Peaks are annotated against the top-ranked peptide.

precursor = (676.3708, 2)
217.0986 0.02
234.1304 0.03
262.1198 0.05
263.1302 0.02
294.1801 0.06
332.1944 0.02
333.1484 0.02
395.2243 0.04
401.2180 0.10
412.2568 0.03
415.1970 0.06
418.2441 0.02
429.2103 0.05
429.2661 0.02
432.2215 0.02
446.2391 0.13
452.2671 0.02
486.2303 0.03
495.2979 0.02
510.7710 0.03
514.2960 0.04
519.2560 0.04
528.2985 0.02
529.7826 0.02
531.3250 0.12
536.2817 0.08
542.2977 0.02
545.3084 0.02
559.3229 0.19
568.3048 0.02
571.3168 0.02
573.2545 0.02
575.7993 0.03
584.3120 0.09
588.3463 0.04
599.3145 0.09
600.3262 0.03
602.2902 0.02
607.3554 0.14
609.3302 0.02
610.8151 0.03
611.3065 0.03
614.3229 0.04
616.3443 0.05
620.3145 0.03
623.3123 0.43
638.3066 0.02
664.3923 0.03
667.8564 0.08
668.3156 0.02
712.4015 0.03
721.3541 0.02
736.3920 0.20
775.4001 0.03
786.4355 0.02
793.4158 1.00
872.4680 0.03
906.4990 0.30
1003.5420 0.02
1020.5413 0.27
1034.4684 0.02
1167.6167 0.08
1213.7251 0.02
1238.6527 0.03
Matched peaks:
294.1801  y2
536.2817  y5
623.3123  y6
736.3920  y7
793.4158  y8
906.4990  y9
1020.5413  y10
510.7710  y10^2+
1167.6167  y11
584.3120  y11^2+
1238.6527  y12
332.1944  b3
446.2391  b4
559.3229  b5
616.3443  b6
519.2560  y5-17
775.4001  y8-18
575.7993  y11-17^2+
610.8151  y12-18^2+
611.3065  y12-17^2+
429.2103  b4-17
542.2977  b5-17
599.3145  b6-17
712.4015  b7-17
418.2441  a4
531.3250  a5
588.3463  a6
667.8564  prec-17^2+
262.1198  internal FN
432.2215  internal FNLG
First choice: IAFNLGLSGNAFK - confident
Chemical formula: C63H98N16O17
Intensity explained: 77%
Bonds covered: 9 of 12
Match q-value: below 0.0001
Protein match: Succinate--CoA ligase [ADP-forming] subunit beta (sucC, A0AAC9CYZ6)
Precursor neutral mass: 1350.727 Da
Residues the ladder does not order: G9-A11, F12-K13

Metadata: Organism(s): Flavobacterium sp. F52. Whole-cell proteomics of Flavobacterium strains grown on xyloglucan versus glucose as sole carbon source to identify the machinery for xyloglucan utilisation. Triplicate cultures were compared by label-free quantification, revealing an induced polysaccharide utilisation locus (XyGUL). Conditions of this sample: strain: DSM2064 (UW101); material: whole cells; medium: minimal A medium with glucose. Protease used: trypsin. Spectra were acquired on Orbitrap Fusion.